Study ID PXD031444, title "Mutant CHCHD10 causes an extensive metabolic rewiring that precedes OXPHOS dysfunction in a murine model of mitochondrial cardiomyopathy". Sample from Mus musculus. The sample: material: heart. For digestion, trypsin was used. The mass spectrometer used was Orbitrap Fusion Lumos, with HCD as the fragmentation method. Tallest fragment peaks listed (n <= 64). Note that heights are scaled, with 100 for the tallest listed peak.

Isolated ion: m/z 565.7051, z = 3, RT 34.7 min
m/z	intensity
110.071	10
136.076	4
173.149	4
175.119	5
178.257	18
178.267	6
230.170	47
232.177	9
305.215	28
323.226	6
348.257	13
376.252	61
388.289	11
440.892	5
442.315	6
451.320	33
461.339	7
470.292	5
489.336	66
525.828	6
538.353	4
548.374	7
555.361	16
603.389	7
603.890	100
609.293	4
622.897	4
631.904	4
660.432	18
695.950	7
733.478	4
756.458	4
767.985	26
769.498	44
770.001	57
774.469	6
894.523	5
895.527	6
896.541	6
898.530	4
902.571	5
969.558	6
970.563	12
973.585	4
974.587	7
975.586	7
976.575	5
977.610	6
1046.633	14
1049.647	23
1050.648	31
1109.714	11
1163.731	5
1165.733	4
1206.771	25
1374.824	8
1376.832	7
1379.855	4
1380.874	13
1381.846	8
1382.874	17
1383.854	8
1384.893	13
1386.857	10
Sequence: [TMTpro]-ALPPEK[TMTpro]K[TMTpro]
Reliability: very high
Calculated monoisotopic mass: 1694.0912 Da; Mass error: +1.3 ppm; Explained intensity: 42%; Backbone bonds with an ion: 5 of 6; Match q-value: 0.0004; Neutral mass: 1694.093 Da
What each peak is:
110.071	10	?
136.076	4	?
173.149	4	?
175.119	5	?
178.257	18	?
178.267	6	?
230.170	47	?
232.177	9	?
305.215	28	whole tag
323.226	6	?
348.257	13	a1
376.252	61	b1
388.289	11	?
440.892	5	?
442.315	6	y2 2+
451.320	33	y1
461.339	7	a2
470.292	5	?
489.336	66	b2
525.828	6	?
538.353	4	?
548.374	7	?
555.361	16	y4 2+
603.389	7	?
603.890	100	y5 2+
609.293	4	?
622.897	4	b6 2+
631.904	4	?
660.432	18	y6 2+
695.950	7	?
733.478	4	?
756.458	4	internal-PPEK[TMTpro]
767.985	26	?
769.498	44	?
770.001	57	?
774.469	6	?
894.523	5	?
895.527	6	?
896.541	6	?
898.530	4	?
902.571	5	?
969.558	6	?
970.563	12	?
973.585	4	?
974.587	7	?
975.586	7	?
976.575	5	?
977.610	6	?
1046.633	14	?
1049.647	23	?
1050.648	31	?
1109.714	11	y4
1163.731	5	?
1165.733	4	?
1206.771	25	y5
1374.824	8	?
1376.832	7	?
1379.855	4	?
1380.874	13	?
1381.846	8	?
1382.874	17	?
1383.854	8	?
1384.893	13	?
1386.857	10	?